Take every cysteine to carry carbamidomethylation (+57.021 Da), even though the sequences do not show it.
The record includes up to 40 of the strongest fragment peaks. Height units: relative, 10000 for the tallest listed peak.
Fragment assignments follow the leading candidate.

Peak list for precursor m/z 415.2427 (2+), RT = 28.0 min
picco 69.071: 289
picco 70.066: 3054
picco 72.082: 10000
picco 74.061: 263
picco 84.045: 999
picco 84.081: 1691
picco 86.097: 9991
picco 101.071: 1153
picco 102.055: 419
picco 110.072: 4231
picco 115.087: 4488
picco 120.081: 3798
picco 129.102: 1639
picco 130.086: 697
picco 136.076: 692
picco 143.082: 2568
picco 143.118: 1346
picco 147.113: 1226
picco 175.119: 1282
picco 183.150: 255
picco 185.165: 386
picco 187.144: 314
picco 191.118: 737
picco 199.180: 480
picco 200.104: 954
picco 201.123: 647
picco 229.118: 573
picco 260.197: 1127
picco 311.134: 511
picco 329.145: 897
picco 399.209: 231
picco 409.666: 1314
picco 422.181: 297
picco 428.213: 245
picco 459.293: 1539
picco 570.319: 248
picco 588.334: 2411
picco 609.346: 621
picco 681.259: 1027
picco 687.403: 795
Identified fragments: y1 147.113, y2 260.197, y4 459.293, y5 588.334, y6 687.403, b2 143.082, y1-H2O 129.102, y1-NH3 130.086, y5-H2O 570.319, a2 115.087, AQ internal 200.104, VE-CO internal 201.123, VE internal 229.118, EAQ-H2O internal 311.134, EAQ internal 329.145, VEAQ internal 428.213, V immonium 72.082, E-H2O immonium 84.045, K-NH3 immonium 84.081, L/I immonium 86.097, Q immonium 101.071, E immonium 102.055
Peptide matches:
- AAVEAQLK: very strong
Mods: none | Chemical formula: C36H64N10O12 | Calculated monoisotopic mass: 828.4705 Da | Error: +0.4 ppm | Bonds covered: 5 of 7 | Measured neutral mass: 828.471 Da | Residues whose order the peaks leave open: A5-Q6

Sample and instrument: The sample was prepared from Arabidopsis thaliana. Recorded for this sample: strain: Col-0; material: roots; treatment: naphthyl acetic acid; dose: 5 µM; time: 3 days after treatment (17 days growth); medium: 0.3x Murashige and Skoog, 1% sucrose, liquid; extract: anti-GFP co-immunoprecipitation of crosslinked microsomes. Protease for the digest: trypsin. The instrument used was Q Exactive.